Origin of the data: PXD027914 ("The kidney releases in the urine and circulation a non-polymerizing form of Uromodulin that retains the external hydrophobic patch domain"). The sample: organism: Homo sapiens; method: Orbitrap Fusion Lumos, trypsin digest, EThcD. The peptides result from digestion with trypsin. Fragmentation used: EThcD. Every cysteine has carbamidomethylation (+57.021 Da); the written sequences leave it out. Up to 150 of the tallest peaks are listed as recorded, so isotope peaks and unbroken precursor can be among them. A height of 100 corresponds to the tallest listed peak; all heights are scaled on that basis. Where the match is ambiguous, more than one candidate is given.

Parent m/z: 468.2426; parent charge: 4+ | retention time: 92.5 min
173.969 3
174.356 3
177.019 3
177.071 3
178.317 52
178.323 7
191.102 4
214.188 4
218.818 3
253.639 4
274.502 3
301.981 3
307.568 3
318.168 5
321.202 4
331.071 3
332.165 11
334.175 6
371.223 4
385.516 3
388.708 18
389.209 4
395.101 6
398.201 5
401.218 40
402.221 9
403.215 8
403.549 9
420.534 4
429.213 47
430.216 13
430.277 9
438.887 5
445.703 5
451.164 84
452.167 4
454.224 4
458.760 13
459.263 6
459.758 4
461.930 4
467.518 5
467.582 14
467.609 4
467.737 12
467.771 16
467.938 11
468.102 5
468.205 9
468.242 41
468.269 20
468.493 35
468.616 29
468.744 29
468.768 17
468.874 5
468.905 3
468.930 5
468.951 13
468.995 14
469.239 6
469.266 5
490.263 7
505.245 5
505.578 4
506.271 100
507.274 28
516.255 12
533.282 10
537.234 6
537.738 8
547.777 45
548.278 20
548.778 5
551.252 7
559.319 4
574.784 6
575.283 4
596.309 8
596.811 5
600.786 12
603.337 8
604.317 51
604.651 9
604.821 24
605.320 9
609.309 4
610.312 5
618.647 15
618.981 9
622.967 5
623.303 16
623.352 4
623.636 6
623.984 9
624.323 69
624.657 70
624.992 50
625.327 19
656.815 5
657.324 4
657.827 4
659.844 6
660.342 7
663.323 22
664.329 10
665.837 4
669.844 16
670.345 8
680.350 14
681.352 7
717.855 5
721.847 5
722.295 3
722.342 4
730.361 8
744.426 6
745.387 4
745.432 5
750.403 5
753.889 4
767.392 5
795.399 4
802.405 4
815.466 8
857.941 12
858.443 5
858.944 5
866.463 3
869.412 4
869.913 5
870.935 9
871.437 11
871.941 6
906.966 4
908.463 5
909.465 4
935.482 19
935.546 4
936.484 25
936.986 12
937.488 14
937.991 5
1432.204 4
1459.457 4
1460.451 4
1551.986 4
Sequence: RFDPFLDALPEDVAHK (very high)
Modifications: none
Mass error: -0.4 ppm
Matched intensity: 29%
Backbone bonds with an ion: 9 of 15
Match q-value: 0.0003
Fragment matches: y_7 795.399; y_7^2 398.201; y_9^2 490.263; y_10^2 547.777; y_11^2 604.317; y_11^3 403.215; z_11^2 596.309; z_12^2 669.844; b_4 516.255; b_5 663.323; b_5^2 332.165; b_6^2 388.708; c_2 321.202; c_4 533.282; c_5 680.350; c_11^2 659.844; c_14^2 802.405; c_15^2 870.935; parent^4 468.242; parent^3 623.984; parent^2 935.482; b_6^2+i 389.209; y_11^3+i 403.549; parent^4+i 468.493; parent^4+2i 468.744; y_10^2+i 548.278; y_10^2+2i 548.778; z_11^2+i 596.811; y_11^2+i 604.821; y_11^2+2i 605.320; c_11^2+i 660.342; b_5+i 664.329; z_12^2+i 670.345; c_5+i 681.352; c_15^2+i 871.437; c_15^2+2i 871.941